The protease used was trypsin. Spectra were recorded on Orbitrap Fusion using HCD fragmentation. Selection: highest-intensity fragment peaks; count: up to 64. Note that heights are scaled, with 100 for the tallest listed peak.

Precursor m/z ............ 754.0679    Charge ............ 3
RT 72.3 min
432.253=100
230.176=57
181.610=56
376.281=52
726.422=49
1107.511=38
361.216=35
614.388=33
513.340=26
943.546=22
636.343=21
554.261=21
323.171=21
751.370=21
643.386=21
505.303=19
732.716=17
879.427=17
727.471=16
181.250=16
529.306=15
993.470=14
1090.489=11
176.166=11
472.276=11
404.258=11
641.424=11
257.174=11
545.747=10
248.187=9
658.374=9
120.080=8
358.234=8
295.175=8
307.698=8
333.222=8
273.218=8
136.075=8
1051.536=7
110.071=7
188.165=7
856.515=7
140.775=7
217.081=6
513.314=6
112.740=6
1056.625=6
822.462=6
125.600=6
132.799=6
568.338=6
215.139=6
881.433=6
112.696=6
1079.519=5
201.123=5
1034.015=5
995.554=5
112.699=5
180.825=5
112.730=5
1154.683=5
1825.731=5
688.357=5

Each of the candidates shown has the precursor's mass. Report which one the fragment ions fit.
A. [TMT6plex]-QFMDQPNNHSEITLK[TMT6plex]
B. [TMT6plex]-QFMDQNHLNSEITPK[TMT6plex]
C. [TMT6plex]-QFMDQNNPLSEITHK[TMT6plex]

Option C. Series b and y, matched ions: 7 for A, 7 for B and 17 for C.

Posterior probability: 99%
Explained peaks:
mz,ion
110.071,immonium H
120.080,immonium F
257.174,y2++
307.698,y3++
358.234,b1
376.281,y1
472.276,y6++
505.303,b2
513.340,y2
568.338,y8-H2O++
614.388,y3
636.343,b3
727.471,y4
751.370,b4
856.515,y5
879.427,b5
943.546,y6
993.470,b6
1056.625,y7
1079.519,a7
1090.489,b7-NH3
1107.511,b7